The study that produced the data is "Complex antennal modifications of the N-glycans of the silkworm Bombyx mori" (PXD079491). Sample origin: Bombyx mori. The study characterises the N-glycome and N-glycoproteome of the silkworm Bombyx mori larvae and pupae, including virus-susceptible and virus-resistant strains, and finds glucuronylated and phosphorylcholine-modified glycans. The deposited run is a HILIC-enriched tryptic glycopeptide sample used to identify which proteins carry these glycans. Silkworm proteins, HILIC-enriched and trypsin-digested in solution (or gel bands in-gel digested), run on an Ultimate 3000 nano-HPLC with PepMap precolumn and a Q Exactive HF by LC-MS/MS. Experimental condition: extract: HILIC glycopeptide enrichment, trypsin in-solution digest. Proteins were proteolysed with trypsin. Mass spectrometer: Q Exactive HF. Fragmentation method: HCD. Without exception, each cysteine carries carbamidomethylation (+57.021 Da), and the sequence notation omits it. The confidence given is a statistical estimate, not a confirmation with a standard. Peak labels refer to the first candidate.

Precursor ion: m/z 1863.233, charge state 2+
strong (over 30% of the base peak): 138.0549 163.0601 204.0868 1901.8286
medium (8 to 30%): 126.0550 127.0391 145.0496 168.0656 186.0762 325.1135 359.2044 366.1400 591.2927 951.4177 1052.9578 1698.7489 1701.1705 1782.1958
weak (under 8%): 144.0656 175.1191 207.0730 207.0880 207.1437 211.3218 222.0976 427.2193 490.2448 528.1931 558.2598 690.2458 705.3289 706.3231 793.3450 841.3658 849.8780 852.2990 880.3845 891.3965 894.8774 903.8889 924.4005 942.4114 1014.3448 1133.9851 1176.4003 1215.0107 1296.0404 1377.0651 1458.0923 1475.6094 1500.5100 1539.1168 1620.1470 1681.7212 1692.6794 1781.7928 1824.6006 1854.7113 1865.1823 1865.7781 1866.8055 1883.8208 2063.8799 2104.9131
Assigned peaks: y1 +R = 175.1191 | y3 +PS = 359.2044 | y4 +M = 490.2448 | y5 +T = 591.2927 | y6 +D = 706.3231 | y7 +S = 793.3450 | y8 +S = 880.3845 | b4 = 427.2193 | b5 +M = 558.2598 | b6 +F = 705.3289 | HexNAc fragment = 138.0549 | HexNAc fragment = 144.0656 | HexNAc-2H2O = 168.0656 | HexNAc-H2O = 186.0762 | HexNAc = 204.0868 | HexHexNAc = 366.1400 | Hex2HexNAc = 528.1931 | Y0²⁺ = 849.8780 | Y1²⁺ = 951.4177 | Y2²⁺ = 1052.9578 | Y3²⁺ = 1133.9851 | Y4²⁺ = 1215.0107 | Y5²⁺ = 1296.0404 | Y0 = 1698.7489 | Y1 = 1901.8286 | Y2 = 2104.9131
Possible identities:
1) IPTDMFN[Glycan:HexNAc2Hex10]SSDTMPSR (confidence 0.90)
Elemental formula: C146H237N21O86S2; Matched intensity: 66%; Bonds covered: 10 of 14; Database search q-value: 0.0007; Measured neutral mass: 3724.451 Da; Order not shown by the fragments: I1-D4, P13-S14